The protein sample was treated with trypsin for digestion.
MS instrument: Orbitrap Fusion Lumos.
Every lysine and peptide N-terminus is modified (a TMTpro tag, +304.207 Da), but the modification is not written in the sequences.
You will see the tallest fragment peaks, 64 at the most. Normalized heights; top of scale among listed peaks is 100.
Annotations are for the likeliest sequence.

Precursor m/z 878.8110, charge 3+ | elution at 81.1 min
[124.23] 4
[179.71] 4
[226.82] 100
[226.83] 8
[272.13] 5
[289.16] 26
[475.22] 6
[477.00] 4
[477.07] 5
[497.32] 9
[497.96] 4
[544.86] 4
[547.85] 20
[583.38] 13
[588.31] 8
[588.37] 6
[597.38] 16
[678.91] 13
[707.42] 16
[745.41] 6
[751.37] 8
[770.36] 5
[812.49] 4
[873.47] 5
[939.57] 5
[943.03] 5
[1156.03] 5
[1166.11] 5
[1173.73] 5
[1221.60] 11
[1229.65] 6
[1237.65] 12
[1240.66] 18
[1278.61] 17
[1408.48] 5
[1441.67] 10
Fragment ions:
289.16  y_2+ +NR
475.22  y_4+ +AD
588.31  y_5+ +I
751.37  y_6+ +Y
1221.60  y_10+
1278.61  y_11+ +G
1441.67  y_12+ +Y
497.32  b_3++ +KQQ
547.85  b_4++ +T
597.38  b_5++ +V
678.91  b_6++ +Y
707.42  b_7++ +G
812.49  b_9++ +PL
272.13  y_2-NH3+
588.37  b_5-H2O++
Leading candidate: KQQTVYGPLMEYIADNR
Confidence: 99%
Mods: only the fixed ones
Formula: C105[13C]14H190N26[15N]4O34S
Calculated monoisotopic mass: 2633.4133 Da
Mass error: -0.8 ppm
Bond coverage: 10 of 16
Order taken from the database: K1-Q3, P8-L9, M10-E11, A14-D15, N16-R17